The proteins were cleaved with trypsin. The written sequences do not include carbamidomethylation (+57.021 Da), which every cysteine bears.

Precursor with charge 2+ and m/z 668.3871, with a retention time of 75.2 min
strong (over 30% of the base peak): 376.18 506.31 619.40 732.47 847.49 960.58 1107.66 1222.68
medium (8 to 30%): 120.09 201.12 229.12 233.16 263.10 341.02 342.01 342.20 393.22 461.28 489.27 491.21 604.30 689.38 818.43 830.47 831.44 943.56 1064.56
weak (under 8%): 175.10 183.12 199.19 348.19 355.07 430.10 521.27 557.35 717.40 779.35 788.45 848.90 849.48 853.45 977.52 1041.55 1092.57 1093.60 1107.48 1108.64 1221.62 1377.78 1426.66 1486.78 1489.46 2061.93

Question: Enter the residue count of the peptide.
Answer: The peptide is 11 residues long.

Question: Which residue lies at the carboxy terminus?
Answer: Arginine, symbol R.

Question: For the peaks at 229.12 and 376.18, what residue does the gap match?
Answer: The interval measures 147.06 and matches phenylalanine (F), residue mass 147.07.

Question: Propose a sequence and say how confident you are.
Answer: LDFLDILLFAR, almost certain, 99%

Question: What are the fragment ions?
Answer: a2 (201.12), b2 (229.12), internal DF (263.10), internal LDI (342.20), a3 (348.19), b3 (376.18), y3 (393.22), a4 (461.28), b4 (489.27), y4 (506.31), b5 (604.30), y5 (619.40), y6 (732.47), b7 (830.47), y7 (847.49), b8 (943.56), y8 (960.58), y9 (1107.66), y10 (1222.68)

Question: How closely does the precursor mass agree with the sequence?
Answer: The calculated value is m/z 668.3872, and the resulting error is -0.1 ppm.

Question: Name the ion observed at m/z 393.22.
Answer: m/z 393.22 corresponds to y3, i.e. the last 3 residues (FAR), charge 1+.

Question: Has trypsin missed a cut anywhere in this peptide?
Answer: Count: 0.

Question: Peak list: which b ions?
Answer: b2, b3, b4, b5, b7 and b8.